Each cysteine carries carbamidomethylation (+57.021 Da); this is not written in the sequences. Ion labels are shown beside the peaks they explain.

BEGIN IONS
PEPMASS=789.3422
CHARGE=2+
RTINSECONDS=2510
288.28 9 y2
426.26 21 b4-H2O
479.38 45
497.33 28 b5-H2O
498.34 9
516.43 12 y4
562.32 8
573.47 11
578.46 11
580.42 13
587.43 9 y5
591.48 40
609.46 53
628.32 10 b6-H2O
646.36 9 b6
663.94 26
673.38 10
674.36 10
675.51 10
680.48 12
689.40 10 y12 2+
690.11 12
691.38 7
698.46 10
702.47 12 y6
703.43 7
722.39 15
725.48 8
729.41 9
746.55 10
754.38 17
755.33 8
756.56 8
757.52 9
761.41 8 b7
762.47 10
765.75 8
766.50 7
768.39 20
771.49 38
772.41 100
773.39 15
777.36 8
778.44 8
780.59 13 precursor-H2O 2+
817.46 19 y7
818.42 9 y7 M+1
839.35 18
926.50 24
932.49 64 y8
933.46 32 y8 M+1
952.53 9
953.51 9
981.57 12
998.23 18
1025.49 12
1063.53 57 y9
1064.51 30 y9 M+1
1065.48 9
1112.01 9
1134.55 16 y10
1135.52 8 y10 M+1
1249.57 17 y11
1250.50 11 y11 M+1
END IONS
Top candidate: EAQDAMDDDADILR (high, 99%)
Calculated monoisotopic mass: 1576.6675 Da; Backbone bonds with an ion: 10 of 13; Source protein: UBA domain-containing protein (CHLRE_01g030550v5, A0A2K3E6Q3); Organism: Chlamydomonas reinhardtii

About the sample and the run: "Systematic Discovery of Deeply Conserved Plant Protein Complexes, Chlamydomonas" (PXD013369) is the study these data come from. Taxon: Chlamydomonas reinhardtii. Recorded for this sample: run type: fraction series; material: whole cells; fraction: 50. Digested with trypsin. Spectra were acquired by CID fragmentation. Fragments were measured at unit resolution, so match them within 0.5 m/z.